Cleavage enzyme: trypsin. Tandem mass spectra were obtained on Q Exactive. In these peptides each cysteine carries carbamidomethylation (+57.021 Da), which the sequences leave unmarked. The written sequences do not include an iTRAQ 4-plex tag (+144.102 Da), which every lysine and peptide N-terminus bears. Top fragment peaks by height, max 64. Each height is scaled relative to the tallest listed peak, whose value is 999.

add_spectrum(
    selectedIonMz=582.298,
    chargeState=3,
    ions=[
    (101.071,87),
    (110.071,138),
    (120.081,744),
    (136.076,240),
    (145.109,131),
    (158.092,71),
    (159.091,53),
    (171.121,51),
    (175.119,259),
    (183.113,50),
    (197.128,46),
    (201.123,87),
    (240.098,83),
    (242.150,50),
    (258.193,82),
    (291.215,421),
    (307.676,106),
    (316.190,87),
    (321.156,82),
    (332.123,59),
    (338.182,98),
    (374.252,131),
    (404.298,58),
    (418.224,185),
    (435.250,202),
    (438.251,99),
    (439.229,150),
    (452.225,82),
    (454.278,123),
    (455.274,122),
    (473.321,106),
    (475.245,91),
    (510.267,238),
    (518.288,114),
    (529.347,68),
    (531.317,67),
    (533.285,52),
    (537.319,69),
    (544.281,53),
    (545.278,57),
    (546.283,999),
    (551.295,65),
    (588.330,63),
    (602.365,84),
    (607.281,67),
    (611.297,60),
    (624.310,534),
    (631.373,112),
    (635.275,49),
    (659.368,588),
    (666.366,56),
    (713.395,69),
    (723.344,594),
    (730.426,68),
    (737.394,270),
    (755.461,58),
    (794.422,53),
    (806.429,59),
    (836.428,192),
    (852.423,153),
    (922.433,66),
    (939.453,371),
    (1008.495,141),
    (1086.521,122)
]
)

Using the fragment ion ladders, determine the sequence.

The precursor ion (m/z 582.298, charge 3+) has a neutral mass of 1743.872 Da.

Here is the y series, read from the C-terminus and starting from water plus a proton (19.018):
y1 175.119: +156.101 = R
y2 338.182: +163.063 = Y
y3 439.229: +101.047 = T
y4 510.267: +71.038 = A
y5 624.310: +114.043 = N
y6 737.394: +113.084 = L/I
y7 852.423: +115.029 = D
y8 939.453: +87.030 = S
y9 1086.521: +147.068 = F
Last y ion to MH+: 658.36 = a stretch of undetermined residues

For the b series, read from the N-terminus and start from a proton (1.007):
b1 258.193: +257.186 = L/I with the terminal +144.10
b2 418.224: +160.031 = C(+57.02)
b3 546.283: +128.059 = Q
b4 659.368: +113.085 = L/I
b5 806.429: +147.061 = F
b7 1008.495: +202.066 = maybe A + M, or D + S; order not shown

The peptide matched here is LCQIFSDLNATYR; its mass is calculated as 1743.874 Da. The ladders do not distinguish L from I.

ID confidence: firm
Ions assigned: 101.071 (Imm-Q) | 120.081 (Imm-F) | 136.076 (Imm-Y) | 145.109 (whole tag) | 158.092 (y1-NH3) | 175.119 (y1) | 242.150 (internal-QI) | 258.193 (b1) | 321.156 (y2-NH3) | 338.182 (y2) | 418.224 (b2) | 439.229 (y3) | 510.267 (y4) | 518.288 (a3) | 546.283 (b3) | 607.281 (y5-NH3) | 624.310 (y5) | 631.373 (a4) | 659.368 (b4) | 737.394 (y6) | 806.429 (b5) | 852.423 (y7) | 922.433 (y8-NH3) | 939.453 (y8) | 1008.495 (b7) | 1086.521 (y9)